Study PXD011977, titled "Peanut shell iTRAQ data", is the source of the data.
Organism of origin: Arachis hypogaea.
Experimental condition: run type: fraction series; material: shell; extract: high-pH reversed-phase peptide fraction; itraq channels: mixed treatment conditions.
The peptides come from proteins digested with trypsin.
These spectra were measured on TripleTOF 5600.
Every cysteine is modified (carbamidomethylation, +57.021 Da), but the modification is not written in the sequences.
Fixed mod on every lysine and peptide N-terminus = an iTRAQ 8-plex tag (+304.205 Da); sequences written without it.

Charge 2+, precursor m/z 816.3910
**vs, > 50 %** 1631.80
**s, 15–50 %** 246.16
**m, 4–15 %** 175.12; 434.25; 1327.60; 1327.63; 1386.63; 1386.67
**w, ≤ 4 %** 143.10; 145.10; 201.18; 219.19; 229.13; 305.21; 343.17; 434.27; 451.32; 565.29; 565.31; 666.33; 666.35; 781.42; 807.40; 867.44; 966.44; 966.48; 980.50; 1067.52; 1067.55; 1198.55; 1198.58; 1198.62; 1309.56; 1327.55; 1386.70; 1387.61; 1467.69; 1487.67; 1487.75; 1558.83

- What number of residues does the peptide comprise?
  The peptide has 13 residues.

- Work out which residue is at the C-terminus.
  Residue: arginine (R).

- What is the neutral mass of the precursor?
  That works out to 1630.767 Da: (m/z − 1.00728) × 2.

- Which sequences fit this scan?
  EMTGSGIFSGN[+0.9840]AR
Reliability: 99%

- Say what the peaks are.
  175.12,y1
246.16,y2
966.48,y10
1067.52,y11
1198.55,y12
434.25,b1
565.29,b2
666.35,b3
980.50,b7
1386.67,b11
229.13,y2-NH3
343.17,y3-H2O
807.40,precursor-H2O++
1631.80,precursor
305.21,cleaved tag

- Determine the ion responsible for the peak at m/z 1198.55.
  It is y12 at m/z 1198.55: the last 12 residues (MTGSGIFSGNAR), charge 1+.

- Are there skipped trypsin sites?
  Zero missed sites.

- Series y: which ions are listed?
  y1, y2, y10, y11 and y12.

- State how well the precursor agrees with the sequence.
  Expected m/z 816.4037; deviation -15.5 ppm.